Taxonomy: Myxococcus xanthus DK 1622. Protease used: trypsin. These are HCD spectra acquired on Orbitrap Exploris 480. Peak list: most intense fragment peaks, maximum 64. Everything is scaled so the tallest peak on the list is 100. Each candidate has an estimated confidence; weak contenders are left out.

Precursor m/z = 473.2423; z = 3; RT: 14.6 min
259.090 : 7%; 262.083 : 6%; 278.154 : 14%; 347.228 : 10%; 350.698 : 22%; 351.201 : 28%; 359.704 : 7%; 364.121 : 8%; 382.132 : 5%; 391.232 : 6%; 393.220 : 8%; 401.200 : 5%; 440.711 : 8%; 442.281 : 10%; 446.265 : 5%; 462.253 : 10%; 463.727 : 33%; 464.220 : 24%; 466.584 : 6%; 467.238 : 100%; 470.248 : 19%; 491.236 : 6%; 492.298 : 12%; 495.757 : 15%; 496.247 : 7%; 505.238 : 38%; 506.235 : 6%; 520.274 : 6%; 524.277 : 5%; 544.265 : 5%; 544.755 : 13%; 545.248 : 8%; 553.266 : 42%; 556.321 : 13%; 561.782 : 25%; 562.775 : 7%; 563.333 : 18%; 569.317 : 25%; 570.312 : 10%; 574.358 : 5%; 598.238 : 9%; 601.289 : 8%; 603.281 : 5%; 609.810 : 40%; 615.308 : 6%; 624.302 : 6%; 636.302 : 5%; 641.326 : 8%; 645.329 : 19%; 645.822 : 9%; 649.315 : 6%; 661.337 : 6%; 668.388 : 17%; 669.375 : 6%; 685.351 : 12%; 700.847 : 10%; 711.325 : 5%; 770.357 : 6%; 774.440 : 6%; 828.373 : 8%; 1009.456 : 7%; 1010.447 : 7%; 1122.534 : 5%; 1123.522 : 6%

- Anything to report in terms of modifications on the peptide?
  No, none.

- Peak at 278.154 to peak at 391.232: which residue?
  Measured gap 113.078 versus residue mass 113.084: a match to leucine or isoleucine (L/I).

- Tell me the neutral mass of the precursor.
  It is 1416.705 Da, since (m/z − 1.00728) × 3 gives that value.

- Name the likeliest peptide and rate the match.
  QALDRGQEELMK (99%)

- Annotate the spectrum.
    467.238 parent-H2O(3+)
  553.266 y9(2+)
  609.810 y10(2+)
  505.238 b9-H2O(2+)
  561.782 b10-H2O(2+)
  645.329 y11(2+)
  495.757 y8(2+)
  278.154 y2
  544.755 y9-NH3(2+)
  601.289 y10-NH3(2+)
  440.711 b8-H2O(2+)
  641.326 b6
  1009.456 b9-H2O
  1010.447 b9-NH3
  259.090 int(EE)
  649.315 y5
  520.274 y4
  624.302 b6-NH3
  1123.522 b10-NH3
  391.232 y3
  1122.534 b10-H2O
  544.265 y9-H2O(2+)
  636.302 b11(2+)

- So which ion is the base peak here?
  The signal at m/z 467.238 corresponds to parent-H2O(3+), namely the whole peptide after loss of water.